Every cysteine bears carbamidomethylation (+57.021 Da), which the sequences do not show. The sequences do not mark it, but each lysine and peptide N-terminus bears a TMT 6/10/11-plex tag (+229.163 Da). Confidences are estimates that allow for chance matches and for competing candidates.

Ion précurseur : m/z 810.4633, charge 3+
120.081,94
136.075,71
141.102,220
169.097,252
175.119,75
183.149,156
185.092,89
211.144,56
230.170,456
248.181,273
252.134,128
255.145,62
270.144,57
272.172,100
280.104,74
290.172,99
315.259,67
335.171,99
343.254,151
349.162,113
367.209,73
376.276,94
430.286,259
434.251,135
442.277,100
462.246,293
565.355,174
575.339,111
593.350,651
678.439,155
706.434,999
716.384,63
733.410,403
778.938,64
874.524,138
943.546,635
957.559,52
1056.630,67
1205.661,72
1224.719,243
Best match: LSYLPATTEPALPIPGHGLPR, 0.99
Monoisotopic mass: 2428.3681 Da
Intensity explained: 88%
Backbone bonds with an ion: 13 of 20
Protein: sphingosine kinase (Sphk2, A6JB73)
Order taken from the database: P5-A6, T7-E9, P10-A11, P13-I14, P15-G16, G18-L19
Annotation: 706.434 is b4 | 593.350 is b3 | 943.546 is y9 | 230.170 is cleaved tag | 733.410 is y7 | 462.246 is internal-PGHGL | 430.286 is b2 | 169.097 is internal-PA | 1224.719 is y12 | 141.102 is internal-PA-CO | 565.355 is a3 | 183.149 is internal-LP-CO | 678.439 is a4 | 343.254 is b1 | 874.524 is b6 | 252.134 is internal-PAT-H2O | 349.162 is internal-PGHG | 575.339 is b3-H2O | 442.277 is y4 | 272.172 is y2 | 290.172 is y5++ | 175.119 is y1 | 367.209 is y7++ | 1205.661 is b9 | 136.075 is imm Y | 315.259 is a1 | 1056.630 is y10 | 716.384 is y7-NH3 | 255.145 is y2-NH3 | 270.144 is internal-PAT | 211.144 is internal-LP | 957.559 is b7-H2O

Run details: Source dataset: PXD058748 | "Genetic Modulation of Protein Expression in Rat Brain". Organism: Rattus norvegicus. Sample conditions: material: whole brain. The sample was digested using trypsin. Data were collected with HCD fragmentation on Orbitrap Fusion.